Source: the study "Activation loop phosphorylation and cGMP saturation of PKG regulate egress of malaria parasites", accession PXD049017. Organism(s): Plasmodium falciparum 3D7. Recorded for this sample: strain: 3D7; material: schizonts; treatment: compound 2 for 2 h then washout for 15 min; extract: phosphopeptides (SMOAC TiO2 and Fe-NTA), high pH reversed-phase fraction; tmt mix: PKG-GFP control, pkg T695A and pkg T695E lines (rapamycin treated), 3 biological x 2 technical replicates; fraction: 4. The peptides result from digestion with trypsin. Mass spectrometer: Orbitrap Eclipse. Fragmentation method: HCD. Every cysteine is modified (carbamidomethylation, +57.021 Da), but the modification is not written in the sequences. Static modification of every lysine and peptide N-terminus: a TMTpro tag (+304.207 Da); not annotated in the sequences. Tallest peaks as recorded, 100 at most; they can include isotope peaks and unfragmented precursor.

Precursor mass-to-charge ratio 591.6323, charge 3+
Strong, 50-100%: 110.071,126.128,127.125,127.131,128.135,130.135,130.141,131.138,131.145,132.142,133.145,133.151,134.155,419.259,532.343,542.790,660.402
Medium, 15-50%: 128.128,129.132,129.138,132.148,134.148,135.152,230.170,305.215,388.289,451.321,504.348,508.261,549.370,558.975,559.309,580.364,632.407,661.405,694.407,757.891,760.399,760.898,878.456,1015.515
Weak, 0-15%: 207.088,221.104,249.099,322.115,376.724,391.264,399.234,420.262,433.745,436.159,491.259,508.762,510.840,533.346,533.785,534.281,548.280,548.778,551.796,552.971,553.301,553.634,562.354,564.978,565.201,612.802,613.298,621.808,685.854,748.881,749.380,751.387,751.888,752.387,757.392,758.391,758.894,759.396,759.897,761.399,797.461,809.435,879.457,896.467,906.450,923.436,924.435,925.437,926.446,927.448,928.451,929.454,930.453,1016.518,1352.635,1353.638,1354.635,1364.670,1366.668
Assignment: NLQHS(ph)DNEK - 99%
Modified residues: phosphorylation on S5; Formula: C59[13C]14H120N17[15N]4O27P; Monoisotopic mass: 1771.8751 Da; Explained intensity: 78%; Backbone bonds with an ion: 8 of 8; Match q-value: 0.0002; Order taken from the database: none
Ions assigned:
660.40 → b3
131.14 → tag reporter
419.26 → b1
126.13 → tag reporter
110.07 → immonium H
127.13 → tag reporter
132.14 → tag reporter
128.14 → tag reporter
131.15 → tag reporter
133.15 → tag reporter
134.16 → tag reporter
130.14 → tag reporter
532.34 → b2
133.15 → tag reporter
130.14 → tag reporter
127.13 → tag reporter
132.15 → tag reporter
129.14 → tag reporter
135.15 → tag reporter
129.13 → tag reporter
134.15 → tag reporter
128.13 → tag reporter
558.98 → prec-H3PO4(3+)
451.32 → y1
508.26 → y6-H3PO4(2+)
559.31 → prec-H3PO4(3+) iso1
878.46 → y5-H3PO4
504.35 → a2
694.41 → y3
305.22 → tag ion
632.41 → a3
580.36 → y2
661.41 → b3 iso1
1015.52 → y6-H3PO4
809.44 → y4
491.26 → b6-H3PO4(2+)
433.75 → b5-H3PO4(2+)
612.80 → b8-H3PO4(2+)
508.76 → y6-H3PO4(2+) iso1
399.23 → b4(2+)
548.28 → b7-H3PO4(2+)
420.26 → b1 iso1
562.35 → y2-H2O
1354.64 → y8
533.35 → b2 iso1
613.30 → b8-H3PO4(2+) iso1
391.26 → a1
879.46 → y5-H3PO4 iso1
1016.52 → y6-H3PO4 iso1
797.46 → b4
548.78 → b7-H3PO4(2+) iso1